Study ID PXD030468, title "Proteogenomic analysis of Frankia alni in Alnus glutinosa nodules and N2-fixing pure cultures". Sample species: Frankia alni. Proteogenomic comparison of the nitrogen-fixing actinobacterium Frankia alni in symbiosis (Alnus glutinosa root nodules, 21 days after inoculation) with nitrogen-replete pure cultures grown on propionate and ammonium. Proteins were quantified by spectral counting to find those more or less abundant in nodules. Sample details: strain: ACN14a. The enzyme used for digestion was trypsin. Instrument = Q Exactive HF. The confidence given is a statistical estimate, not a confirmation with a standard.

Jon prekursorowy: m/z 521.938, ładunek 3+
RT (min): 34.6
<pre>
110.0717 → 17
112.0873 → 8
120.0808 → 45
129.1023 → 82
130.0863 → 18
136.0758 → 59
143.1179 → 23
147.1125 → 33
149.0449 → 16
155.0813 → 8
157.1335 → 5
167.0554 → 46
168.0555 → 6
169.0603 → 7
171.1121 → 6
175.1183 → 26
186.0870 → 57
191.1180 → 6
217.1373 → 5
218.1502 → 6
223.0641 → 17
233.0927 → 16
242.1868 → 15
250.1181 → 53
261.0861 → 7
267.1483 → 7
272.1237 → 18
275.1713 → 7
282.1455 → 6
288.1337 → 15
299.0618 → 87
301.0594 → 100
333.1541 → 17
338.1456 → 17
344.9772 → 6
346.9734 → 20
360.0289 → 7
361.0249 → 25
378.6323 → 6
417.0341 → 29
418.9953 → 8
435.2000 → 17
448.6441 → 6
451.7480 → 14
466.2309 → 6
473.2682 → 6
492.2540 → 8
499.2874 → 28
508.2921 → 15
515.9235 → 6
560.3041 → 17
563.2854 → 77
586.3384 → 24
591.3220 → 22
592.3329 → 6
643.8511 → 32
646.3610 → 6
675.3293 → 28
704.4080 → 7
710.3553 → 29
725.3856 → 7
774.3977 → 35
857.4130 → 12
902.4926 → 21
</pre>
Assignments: y_1 +K at 147.1125; y_2 +A at 218.1502; y_3 +G at 275.1713; y_6 +GEV at 560.3041; y_7 +D at 675.3293; y_8 +V at 774.3977; y_9 +K at 902.4926; y_9++ at 451.7480; y_10++ +L at 508.2921; y_12++ +GV at 586.3384; y_13++ +D at 643.8511; y_14++ +Y at 725.3856; y_1-H2O at 129.1023; y_1-NH3 at 130.0863; y_10-H2O++ at 499.2874; b_2-NH3 at 261.0861; a_2 at 250.1181; internal-DGV at 272.1237; imm. Y at 136.0758
Best match: NYDGVLKVDGEVGAK
How sure: very strong, 99%
Modified residues: none | Calculated monoisotopic mass: 1562.7940 Da | Explained intensity: 36% | Bonds covered: 11 of 14 | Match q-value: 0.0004 | Protein: Fructose-bisphosphate aldolase (fbaA, Q0RBA8) | Protein positions: 294-308 | Observed mass: 1562.792 Da | Order not fixed by the main ion series: G4-V5, G10-V12